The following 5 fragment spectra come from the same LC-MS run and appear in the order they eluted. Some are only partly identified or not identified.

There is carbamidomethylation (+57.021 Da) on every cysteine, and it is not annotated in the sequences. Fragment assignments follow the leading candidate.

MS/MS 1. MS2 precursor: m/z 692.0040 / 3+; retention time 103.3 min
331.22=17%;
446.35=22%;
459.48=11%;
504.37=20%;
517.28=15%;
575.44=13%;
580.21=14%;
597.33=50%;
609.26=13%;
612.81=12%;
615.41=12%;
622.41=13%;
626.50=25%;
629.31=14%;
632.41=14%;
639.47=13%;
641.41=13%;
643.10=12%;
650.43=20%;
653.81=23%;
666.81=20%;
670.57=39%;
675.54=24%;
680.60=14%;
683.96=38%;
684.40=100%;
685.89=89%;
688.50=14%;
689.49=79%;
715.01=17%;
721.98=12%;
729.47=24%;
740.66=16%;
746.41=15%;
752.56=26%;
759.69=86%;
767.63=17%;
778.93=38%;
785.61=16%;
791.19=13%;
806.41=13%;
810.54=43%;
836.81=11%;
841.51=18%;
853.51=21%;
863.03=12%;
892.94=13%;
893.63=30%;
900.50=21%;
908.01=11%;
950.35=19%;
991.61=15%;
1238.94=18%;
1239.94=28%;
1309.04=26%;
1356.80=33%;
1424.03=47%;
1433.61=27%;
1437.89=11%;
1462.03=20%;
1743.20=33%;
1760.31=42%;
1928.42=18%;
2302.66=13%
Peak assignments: 331.22: y(3) +GVR, 446.35: y(4) +D, 517.28: y(5) +A, 632.41: y(6) +D, 689.49: y(7) +G, 893.63: y(9) +GF, 597.33: y(12) 2+ +QDG, 653.81: y(13) 2+ +I, 639.47: b(5), 767.63: b(6) +Q, 778.93: b(14) 2+, 1743.20: b(16) +AD, 900.50: b(17) 2+ +G, 615.41: y(6)-NH3, 622.41: b(5)-NH3, 991.61: b(8)-NH3, 683.96: b(12)-H2O 2+, 863.03: b(16)-H2O 2+, 950.35: b(18) 2+ or y(10), 685.89: precursor-H2O 3+
Candidates, best first:
#1 KYVTFQIQDGGFGDADGVR selected as M+1 (98%)
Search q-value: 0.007
Measured neutral mass: 2072.990 Da (M+1 peak)

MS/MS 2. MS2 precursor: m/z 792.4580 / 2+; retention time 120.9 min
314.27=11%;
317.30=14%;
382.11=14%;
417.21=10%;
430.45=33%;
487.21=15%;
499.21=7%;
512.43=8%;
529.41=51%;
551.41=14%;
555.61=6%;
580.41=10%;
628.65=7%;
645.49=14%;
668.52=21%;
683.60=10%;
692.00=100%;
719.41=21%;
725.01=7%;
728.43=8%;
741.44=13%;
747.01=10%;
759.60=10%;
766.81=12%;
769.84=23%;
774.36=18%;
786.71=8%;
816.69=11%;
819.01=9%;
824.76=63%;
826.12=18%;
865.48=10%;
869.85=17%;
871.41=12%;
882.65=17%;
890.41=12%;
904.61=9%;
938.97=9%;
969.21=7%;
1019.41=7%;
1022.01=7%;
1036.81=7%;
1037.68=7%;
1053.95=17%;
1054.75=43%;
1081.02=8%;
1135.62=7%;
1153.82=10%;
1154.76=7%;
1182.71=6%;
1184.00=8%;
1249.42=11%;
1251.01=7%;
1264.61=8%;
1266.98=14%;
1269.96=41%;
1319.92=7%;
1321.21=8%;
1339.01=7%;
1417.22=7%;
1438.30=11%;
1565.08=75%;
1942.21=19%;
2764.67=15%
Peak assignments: 317.30: y(3) +AVK, 430.45: y(4) +L, 529.41: y(5) +V, 628.65: y(6) +V, 824.76: y(8) +PV, 938.97: y(9) +N, 1053.95: y(10) +D, 1182.71: y(11) +E, 1269.96: y(12) +S, 692.00: y(13) 2+ +I, 314.27: b(3) +TVI, 645.49: b(6) +SED, 759.60: b(7) +N, 1054.75: b(10) +PVV, 1153.82: b(11) +V, 1266.98: b(12) +L, 741.44: b(7)-H2O, 1135.62: b(11)-H2O, 1319.92: b(13)-H2O, 512.43: b(5)-H2O or y(5)-NH3, 1154.76: b(11) isotope
Candidates, best first:
#1 TVISEDNPVVVLAVK selected as M+1 (99%)
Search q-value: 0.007
Measured neutral mass: 1582.901 Da (M+1 peak)

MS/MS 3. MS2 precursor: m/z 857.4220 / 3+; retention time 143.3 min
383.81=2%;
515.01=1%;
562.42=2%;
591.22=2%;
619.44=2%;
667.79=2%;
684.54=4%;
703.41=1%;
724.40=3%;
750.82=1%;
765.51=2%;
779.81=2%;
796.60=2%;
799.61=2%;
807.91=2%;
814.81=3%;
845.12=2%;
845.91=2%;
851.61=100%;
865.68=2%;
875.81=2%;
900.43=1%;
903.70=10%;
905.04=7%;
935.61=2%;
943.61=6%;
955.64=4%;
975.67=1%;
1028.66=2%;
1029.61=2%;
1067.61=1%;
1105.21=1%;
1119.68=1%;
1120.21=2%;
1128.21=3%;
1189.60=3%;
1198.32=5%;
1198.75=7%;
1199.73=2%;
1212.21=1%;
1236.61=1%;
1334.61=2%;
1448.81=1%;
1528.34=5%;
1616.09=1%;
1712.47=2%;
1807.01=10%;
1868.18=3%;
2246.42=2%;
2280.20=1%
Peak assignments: 684.54: b(8), 955.64: b(11) +SAI, 724.40: b(15) 2+, 1807.01: b(19), 903.70: b(19) 2+, 1198.75: b(24) 2+, 943.61: b(20)-H2O 2+, 1189.60: b(24)-H2O 2+, 851.61: precursor-H2O 3+
Candidates, best first:
#1 SGAVAQGLSAIN(deam)TYIGSNTPDDYVR (80%)
#2 SGAVAQ(deam)GLSAINTYIGSNTPDDYVR (5%)
The fragments leave the site open.
Measured neutral mass: 2569.244 Da

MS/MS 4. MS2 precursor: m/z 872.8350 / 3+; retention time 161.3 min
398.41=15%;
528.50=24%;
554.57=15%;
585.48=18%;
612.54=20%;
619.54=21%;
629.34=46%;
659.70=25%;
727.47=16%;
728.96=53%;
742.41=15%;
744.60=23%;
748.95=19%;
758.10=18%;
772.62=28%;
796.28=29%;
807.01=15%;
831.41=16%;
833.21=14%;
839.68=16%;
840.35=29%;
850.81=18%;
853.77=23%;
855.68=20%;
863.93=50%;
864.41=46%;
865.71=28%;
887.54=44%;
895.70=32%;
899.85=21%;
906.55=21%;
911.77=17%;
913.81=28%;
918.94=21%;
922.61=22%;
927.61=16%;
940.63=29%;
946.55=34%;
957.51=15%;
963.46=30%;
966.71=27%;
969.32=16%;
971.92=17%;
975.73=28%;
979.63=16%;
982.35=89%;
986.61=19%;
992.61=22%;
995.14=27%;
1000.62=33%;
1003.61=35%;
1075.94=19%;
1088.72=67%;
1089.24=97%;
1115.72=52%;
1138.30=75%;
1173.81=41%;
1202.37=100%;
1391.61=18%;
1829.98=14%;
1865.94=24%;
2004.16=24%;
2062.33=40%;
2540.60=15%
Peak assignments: 1865.94: y(17), 982.35: y(18) 2+ +P, 2062.33: y(19) +V, 1088.72: y(20) 2+ +N, 1138.30: y(21) 2+ +V, 1173.81: y(22) 2+ +A, 1202.37: y(23) 2+ +G, 839.68: y(24) 3+ +L, 554.57: b(6), 1075.94: b(11), 659.70: b(13) 2+ +WG, 971.92: b(19) 2+, 728.96: b(15)-H2O 2+
Candidates, best first:
#1 VLGAVNVPLIVWGVGNPQKDEAVLK selected as M+1 (75%)
#2 VLGAVNVPLIVWGVGN(deam)PQKDEAVLK (10%)
Deamidation and a 13C precursor both add about 1 Da.
Measured neutral mass: 2615.483 Da (M+1 peak)

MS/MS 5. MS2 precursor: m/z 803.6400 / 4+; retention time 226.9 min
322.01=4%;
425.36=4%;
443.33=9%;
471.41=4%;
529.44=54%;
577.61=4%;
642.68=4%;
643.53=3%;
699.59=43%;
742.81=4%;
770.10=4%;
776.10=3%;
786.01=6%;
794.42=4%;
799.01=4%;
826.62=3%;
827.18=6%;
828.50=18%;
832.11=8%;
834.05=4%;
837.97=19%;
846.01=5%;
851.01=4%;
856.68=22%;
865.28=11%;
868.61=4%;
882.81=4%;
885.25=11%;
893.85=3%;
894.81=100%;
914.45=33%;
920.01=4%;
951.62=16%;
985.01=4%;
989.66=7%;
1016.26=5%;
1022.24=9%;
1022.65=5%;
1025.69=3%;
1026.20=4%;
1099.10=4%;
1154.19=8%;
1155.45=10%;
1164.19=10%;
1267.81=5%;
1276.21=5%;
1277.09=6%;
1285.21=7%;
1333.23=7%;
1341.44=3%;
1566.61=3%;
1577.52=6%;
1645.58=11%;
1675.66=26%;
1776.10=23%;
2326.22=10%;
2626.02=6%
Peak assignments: 529.44: y(4), 642.68: y(5) +L, 322.01: y(5) 2+, 699.59: y(6) +G, 865.28: y(22) 3+, 914.45: y(23) 3+ +F, 989.66: y(25) 3+ +LI, 471.41: b(4), 742.81: b(13) 2+, 1099.10: b(19) 2+, 2326.22: b(20) +E, 1285.21: b(22) 2+ +WG, 894.81: b(23) 3+ +L, 868.61: y(7)-NH3, 828.50: b(7)-H2O, 1025.69: b(18)-H2O 2+, 1276.21: b(22)-H2O 2+, 443.33: y(7) 2+ or a(4), 1022.24: y(26)-H2O 3+ or b(26) 3+, 799.01: precursor-H2O 4+
Candidates, best first:
#1 EDLIFDLGN(deam)HVDDSVHLFEEWGLPVWK selected as M+1 (85%)
Measured neutral mass: 3210.531 Da (M+1 peak)

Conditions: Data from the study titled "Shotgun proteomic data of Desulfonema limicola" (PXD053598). The sample material stems from Desulfonema limicola str. Jadebusen. Protein cleavage by trypsin. The peptides were measured on Bruker Daltonics amaZon series. The fragment scans are low resolution (about ±0.5 m/z).